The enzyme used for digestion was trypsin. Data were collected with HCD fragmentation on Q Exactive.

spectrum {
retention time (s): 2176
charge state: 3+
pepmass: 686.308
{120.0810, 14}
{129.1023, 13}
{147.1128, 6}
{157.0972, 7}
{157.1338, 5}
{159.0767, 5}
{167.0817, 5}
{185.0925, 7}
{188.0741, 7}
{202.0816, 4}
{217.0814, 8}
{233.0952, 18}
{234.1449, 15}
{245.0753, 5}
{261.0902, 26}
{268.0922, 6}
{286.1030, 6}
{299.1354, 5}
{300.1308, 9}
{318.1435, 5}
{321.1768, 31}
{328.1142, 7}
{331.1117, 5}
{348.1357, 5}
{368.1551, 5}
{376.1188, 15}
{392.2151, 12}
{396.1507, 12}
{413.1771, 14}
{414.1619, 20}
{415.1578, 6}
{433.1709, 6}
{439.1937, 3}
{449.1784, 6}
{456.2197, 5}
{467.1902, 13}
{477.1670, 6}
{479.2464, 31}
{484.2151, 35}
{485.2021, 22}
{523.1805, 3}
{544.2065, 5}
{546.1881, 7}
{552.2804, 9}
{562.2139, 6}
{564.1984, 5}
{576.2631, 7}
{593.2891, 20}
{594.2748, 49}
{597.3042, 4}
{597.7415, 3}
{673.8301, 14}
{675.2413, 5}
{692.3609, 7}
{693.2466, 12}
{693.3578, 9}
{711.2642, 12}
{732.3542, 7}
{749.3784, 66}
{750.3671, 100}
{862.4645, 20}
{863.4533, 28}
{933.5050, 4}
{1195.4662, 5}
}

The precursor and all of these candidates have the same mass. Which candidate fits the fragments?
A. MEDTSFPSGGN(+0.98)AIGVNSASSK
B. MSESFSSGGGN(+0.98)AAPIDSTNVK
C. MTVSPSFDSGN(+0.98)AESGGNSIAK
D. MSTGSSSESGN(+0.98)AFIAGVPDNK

It is A, MEDTSFPSGGN(+0.98)AIGVNSASSK.

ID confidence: 90%
Assignments: 147.11 y1 +K | 234.14 y2 +S | 321.18 y3 +S | 392.22 y4 +A | 479.25 y5 +S | 593.29 y6 +N | 692.36 y7 +V | 749.38 y8 +G | 862.46 y9 +I | 933.51 y10 +A | 673.83 y15 2+ | 261.09 b2 +ME | 376.12 b3 +D | 477.17 b4 +T | 564.20 b5 +S | 711.26 b6 +F | 1195.47 b12 | 129.10 y1-H2O | 576.26 y6-NH3 | 732.35 y8-NH3 | 546.19 b5-H2O | 693.25 b6-H2O | 233.10 a2 | 157.10 int(GV) | 159.08 int(SA) | 167.08 int(PS-H2O) | 185.09 int(PS) | 202.08 int(NS) | 217.08 int(DT) | 245.08 int(ED) | 299.14 int(PSGG) | 414.16 int(PSGGN(+0.98)) | 485.20 int(PSGGN(+0.98)A) | 120.08 immonium F